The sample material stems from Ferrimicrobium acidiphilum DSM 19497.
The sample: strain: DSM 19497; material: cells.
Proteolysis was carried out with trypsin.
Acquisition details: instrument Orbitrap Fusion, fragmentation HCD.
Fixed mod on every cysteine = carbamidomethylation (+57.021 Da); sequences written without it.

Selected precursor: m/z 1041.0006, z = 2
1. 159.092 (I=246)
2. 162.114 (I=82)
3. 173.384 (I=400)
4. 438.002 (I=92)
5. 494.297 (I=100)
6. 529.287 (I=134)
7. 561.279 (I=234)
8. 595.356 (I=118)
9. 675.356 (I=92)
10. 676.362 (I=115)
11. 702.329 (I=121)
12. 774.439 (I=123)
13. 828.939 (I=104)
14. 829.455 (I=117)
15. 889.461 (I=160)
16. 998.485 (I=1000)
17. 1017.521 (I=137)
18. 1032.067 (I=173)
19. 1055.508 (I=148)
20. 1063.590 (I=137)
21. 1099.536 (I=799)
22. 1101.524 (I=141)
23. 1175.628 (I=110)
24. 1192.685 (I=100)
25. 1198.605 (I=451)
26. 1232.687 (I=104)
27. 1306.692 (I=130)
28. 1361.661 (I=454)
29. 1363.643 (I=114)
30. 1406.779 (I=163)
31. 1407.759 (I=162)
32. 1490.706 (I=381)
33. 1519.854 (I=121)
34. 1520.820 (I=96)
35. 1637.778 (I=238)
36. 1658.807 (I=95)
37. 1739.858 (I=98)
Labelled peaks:
m/z 529.29: y4
m/z 998.49: y8
m/z 1099.54: y9
m/z 1198.61: y10
m/z 1361.66: y11
m/z 1490.71: y12
m/z 1637.78: y13
m/z 702.33: b6-H2O
m/z 159.09: imm(W)
Call: LGSWFEYVTPWADRWPA, probability 0.90
Mods: none
Explained intensity: 50%
Cleavages seen: 7 of 16
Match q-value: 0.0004
Taxon: Ferrimicrobium acidiphilum
Measured neutral mass: 2079.987 Da
Order not shown by the fragments: L1-W4, P10-D13, R14-A17